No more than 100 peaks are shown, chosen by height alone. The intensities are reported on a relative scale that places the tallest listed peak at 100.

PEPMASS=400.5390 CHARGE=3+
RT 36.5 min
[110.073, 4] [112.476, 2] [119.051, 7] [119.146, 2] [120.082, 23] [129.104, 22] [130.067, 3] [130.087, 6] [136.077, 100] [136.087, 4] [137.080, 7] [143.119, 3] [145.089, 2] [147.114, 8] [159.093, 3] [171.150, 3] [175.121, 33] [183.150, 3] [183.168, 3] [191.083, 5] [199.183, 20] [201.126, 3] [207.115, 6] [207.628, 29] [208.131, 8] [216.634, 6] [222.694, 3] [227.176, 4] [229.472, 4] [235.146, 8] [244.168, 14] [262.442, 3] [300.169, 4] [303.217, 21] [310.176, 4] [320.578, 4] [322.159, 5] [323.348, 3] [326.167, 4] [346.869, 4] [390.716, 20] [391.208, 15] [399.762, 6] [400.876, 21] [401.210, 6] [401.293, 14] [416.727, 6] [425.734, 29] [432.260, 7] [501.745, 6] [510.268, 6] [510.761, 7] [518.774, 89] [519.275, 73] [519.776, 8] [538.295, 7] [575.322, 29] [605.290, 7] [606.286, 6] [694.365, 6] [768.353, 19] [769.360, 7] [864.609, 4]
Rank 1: YWRFDEKR
Estimated confidence: very strong
PTMs: none
Formula: C56H78N16O14
Intensity explained: 61%
Backbone bonds with an ion: 6 of 7
Protein match: Stromelysin-1 (MMP3, P08254)
Residues: 408-415
Peak identities: 120.082 [immonium F]; 136.077 [immonium Y]; 137.080 [immonium Y M+1]; 159.093 [immonium W]; 175.121 [y1]; 207.628 [y3-H2O++]; 208.131 [y3-H2O++ M+1]; 216.634 [y3++]; 303.217 [y2]; 322.159 [a2]; 416.727 [y6-H2O++]; 425.734 [y6++]; 432.260 [y3]; 518.774 [y7++]; 519.275 [y7++ M+1]; 519.776 [y7++ M+2]; 605.290 [int WRFD]; 694.365 [y5]; 768.353 [b5]; 769.360 [b5 M+1]

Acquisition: The sample analysed here came from Homo sapiens. Protease: trypsin. The method of fragmentation was HCD.